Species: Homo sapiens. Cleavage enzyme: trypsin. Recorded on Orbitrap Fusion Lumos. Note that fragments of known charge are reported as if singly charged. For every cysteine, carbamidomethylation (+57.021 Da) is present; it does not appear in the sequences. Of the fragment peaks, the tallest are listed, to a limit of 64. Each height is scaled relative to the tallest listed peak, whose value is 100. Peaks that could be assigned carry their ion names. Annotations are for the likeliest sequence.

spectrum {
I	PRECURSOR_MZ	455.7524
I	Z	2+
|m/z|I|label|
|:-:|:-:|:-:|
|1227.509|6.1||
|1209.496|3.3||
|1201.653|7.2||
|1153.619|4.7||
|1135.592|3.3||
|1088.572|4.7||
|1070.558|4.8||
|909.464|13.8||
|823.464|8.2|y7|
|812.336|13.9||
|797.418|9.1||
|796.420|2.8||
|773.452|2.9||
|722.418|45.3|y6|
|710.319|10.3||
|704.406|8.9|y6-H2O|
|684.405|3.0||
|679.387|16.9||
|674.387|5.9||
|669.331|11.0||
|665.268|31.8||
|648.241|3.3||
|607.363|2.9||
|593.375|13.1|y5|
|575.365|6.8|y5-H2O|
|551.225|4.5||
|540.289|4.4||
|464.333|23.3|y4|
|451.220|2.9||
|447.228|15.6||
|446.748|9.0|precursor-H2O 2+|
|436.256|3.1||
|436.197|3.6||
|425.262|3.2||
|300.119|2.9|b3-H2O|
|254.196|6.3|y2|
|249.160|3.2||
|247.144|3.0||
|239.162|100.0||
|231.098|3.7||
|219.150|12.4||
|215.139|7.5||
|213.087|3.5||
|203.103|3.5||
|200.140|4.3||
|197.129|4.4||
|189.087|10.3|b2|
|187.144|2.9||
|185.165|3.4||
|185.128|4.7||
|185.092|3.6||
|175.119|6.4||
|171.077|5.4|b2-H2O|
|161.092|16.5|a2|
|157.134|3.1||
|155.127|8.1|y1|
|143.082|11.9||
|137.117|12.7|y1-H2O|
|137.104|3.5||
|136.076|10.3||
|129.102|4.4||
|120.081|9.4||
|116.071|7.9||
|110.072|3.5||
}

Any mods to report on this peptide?
Yes, report a heavy SILAC label on K8.

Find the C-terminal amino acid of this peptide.
Lysine, written K.

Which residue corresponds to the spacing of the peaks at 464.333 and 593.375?
It works out to 129.042, which fits glutamate (E) (residue mass 129.043).

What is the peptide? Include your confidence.
STEEPIVK(+8.01)
How sure: 0.99

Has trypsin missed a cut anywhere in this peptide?
Missed cleavages: none.

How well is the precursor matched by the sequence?
That is an error of +0.4 ppm, since the calculated m/z is 455.7522.

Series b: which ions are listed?
b2.

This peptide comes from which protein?
Cullin-3 (CUL3, Q13618), residues 255 to 262.